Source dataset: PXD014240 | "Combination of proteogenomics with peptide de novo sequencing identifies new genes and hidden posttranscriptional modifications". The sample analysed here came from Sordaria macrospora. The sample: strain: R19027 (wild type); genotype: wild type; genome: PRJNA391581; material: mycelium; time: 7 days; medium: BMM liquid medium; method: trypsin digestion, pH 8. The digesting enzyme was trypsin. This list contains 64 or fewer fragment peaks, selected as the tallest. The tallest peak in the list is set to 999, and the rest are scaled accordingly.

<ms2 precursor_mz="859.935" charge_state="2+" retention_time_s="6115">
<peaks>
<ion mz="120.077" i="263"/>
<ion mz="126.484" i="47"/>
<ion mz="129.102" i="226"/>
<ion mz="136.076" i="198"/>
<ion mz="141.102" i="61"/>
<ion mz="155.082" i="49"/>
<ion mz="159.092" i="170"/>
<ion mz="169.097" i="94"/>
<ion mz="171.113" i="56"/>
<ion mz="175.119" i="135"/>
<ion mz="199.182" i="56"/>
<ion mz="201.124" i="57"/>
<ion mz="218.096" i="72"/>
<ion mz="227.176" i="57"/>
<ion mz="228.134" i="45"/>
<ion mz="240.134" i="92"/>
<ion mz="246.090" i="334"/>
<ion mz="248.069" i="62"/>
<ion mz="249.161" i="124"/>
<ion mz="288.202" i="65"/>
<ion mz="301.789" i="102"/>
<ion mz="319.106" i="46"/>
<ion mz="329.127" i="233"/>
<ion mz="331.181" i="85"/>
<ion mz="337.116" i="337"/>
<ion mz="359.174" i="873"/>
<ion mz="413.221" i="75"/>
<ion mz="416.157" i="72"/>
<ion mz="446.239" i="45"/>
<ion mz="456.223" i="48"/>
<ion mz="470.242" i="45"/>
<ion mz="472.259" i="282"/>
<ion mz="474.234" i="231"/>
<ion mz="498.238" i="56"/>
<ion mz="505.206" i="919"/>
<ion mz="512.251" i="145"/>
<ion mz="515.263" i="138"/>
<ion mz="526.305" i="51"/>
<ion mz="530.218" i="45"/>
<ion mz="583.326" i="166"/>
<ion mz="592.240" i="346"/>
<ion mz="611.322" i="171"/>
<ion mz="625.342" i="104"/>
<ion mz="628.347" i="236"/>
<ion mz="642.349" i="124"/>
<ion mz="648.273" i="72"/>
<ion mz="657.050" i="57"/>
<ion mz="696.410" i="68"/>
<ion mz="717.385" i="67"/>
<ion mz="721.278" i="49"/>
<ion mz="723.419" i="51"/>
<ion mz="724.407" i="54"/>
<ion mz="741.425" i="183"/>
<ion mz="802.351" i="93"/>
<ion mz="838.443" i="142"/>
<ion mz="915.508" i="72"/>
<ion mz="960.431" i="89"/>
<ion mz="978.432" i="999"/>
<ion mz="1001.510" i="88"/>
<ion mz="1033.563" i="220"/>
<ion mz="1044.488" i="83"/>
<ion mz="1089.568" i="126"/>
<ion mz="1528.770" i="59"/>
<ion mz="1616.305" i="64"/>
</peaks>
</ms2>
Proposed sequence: NMLIIGVPAAFSPAC[+57.0215]SA
Match probability: 0.90
Formula: C76H123N19O22S2 | Intensity explained: 57% | Bond coverage: 7 of 16 | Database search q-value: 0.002 | Order not fixed by the main ion series: N1-M2, I5-V7, P8-F11, P13-A14, C15-A17
Annotated peaks: y3 = 337.116; y5 = 505.206; y6 = 592.240; y10 = 978.432; b2 = 246.090; b3 = 359.174; b4 = 472.259; b7 = 741.425; y3-H2O = 319.106; b6-NH3 = 625.342; b7-H2O = 723.419; b7-NH3 = 724.407; a2 = 218.096; a3 = 331.181; PA-CO internal = 141.102; PA internal = 169.097; IG internal = 171.113; LI internal = 227.176; PAA internal = 240.134; C[+57.0215]S internal = 248.069; PAC[+57.0215] internal = 329.127; SPAC[+57.0215] internal = 416.157; PAAFS internal = 474.234